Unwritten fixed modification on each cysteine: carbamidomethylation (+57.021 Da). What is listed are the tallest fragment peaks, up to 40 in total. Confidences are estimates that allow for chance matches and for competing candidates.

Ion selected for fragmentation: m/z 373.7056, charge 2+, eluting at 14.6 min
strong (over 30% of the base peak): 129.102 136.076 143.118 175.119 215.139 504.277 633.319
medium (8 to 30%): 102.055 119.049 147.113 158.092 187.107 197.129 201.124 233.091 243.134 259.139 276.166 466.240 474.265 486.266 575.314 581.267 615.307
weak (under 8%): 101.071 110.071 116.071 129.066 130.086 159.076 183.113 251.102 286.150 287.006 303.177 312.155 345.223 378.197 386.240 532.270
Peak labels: E immonium 102.055; y1-H2O 129.102; y1-NH3 130.086; y1 147.113; y2-NH3 187.107; a2 215.139; b2 243.134; y5-H2O 486.266; y5 504.277; y6-H2O 615.307; y6 633.319
Candidates, best first: {"LEDGKGK": 0.50, "LTPGSSGK": 0.10, "another sequence or form": 0.40}
More than one sequence is compatible with the scan.

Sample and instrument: The biological source of the sample is Mus musculus. This study looks for mouse intestinal crypt proteins that bind the circular RNA circDmbt1. Crypt protein extracts were pulled down with a biotin-labelled circDmbt1 probe or a control probe and analysed by mass spectrometry. Sample details: material: intestinal crypt protein extract; treatment: circDmbt1 RNA probe pull-down; extract: biotin RNA probe pull-down eluate. Cleavage enzyme: trypsin. Instrument used: Q Exactive. Fragmentation used: HCD.